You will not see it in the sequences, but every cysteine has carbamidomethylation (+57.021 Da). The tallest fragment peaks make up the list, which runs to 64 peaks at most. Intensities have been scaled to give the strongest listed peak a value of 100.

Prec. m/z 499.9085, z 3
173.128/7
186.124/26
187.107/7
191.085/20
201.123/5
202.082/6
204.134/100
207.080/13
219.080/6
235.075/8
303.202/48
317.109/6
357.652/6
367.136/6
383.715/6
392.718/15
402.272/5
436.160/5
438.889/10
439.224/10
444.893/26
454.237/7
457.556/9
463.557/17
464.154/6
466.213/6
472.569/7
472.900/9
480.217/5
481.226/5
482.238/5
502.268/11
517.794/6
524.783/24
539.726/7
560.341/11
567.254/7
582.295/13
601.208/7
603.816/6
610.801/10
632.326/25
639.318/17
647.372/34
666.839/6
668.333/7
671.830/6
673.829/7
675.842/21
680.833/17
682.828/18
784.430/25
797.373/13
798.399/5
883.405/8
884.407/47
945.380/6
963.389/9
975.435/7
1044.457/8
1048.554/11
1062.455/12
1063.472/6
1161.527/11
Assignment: M[+15.9949]SGGDHIHSGTVVGK (confidence 0.99)
Molecular formula: C61H100N20O22S
Calculated mass: 1496.7042 Da
Error: -0.3 ppm
Bonds covered: 11 of 14
Observed mass: 1496.704 Da
Fragment matches: int TV-CO 173.128, y2-H2O 186.124, y2-NH3 187.107, int TV 201.123, int SGG 202.082, y2 204.134, a2 207.080, b2 235.075, y3 303.202, int SGGD 317.109, b7++ 357.652, int GGDH 367.136, y8-H2O++ 383.715, y8++ 392.718, y4 402.272, y10++ 517.794, b11-H2O++ 539.726, y6 560.341, b6 601.208, y12++ 603.816, y13++ 632.326, y7 647.372, y14-H2O++ 666.839, y14++ 675.842, y8 784.430

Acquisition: Organism(s): Nicotiana benthamiana. The sample: material: leaf; treatment: biotin labelling; time: 2 h; extract: streptavidin enrichment of biotinylated proteins. The proteins had been digested by trypsin. Recorded with HCD fragmentation (instrument: Q Exactive).